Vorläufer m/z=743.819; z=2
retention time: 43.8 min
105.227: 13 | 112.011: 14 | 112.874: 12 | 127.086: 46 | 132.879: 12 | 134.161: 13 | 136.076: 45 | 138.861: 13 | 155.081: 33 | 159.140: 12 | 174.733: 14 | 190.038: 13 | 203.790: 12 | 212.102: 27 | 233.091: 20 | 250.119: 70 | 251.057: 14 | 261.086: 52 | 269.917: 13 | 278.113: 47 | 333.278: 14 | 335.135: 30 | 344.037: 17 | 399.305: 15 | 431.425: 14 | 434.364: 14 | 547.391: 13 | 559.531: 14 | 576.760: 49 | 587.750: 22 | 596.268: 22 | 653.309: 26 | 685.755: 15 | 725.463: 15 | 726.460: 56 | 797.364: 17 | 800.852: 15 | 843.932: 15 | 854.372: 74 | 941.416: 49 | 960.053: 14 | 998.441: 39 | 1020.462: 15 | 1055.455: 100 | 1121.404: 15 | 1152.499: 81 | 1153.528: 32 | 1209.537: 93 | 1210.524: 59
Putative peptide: NYGPGGSGGSGGYGGRS 99%
Molecular formula: C60H87N21O24
Bond coverage: 9 of 16
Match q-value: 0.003
Matched peaks:
105.227: 13 none | 112.011: 14 none | 112.874: 12 none | 127.086: 46 GP-CO internal | 132.879: 12 none | 134.161: 13 none | 136.076: 45 Imm-Y | 138.861: 13 none | 155.081: 33 GP internal | 159.140: 12 none | 174.733: 14 none | 190.038: 13 none | 203.790: 12 none | 212.102: 27 GPG internal | 233.091: 20 none | 250.119: 70 a2 | 251.057: 14 none | 261.086: 52 b2-NH3 | 269.917: 13 none | 278.113: 47 b2 | 333.278: 14 none | 335.135: 30 b3 | 344.037: 17 none | 399.305: 15 none | 431.425: 14 none | 434.364: 14 none | 547.391: 13 none | 559.531: 14 none | 576.760: 49 y14(2+) | 587.750: 22 none | 596.268: 22 y6 | 653.309: 26 y7 | 685.755: 15 none | 725.463: 15 none | 726.460: 56 none | 797.364: 17 y9 | 800.852: 15 none | 843.932: 15 none | 854.372: 74 y10 | 941.416: 49 y11 | 960.053: 14 none | 998.441: 39 y12 | 1020.462: 15 none | 1055.455: 100 y13 | 1121.404: 15 none | 1152.499: 81 y14 | 1153.528: 32 none | 1209.537: 93 y15 | 1210.524: 59 none

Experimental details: Derived from Homo sapiens. Conditions of this sample: material: peripheral blood mononuclear cells; clinical group: acute myeloid leukemia; extract: HLA-bound peptides (immunoprecipitation). The spectra come from peptides that were not subjected to protease digestion. Fragmented by HCD.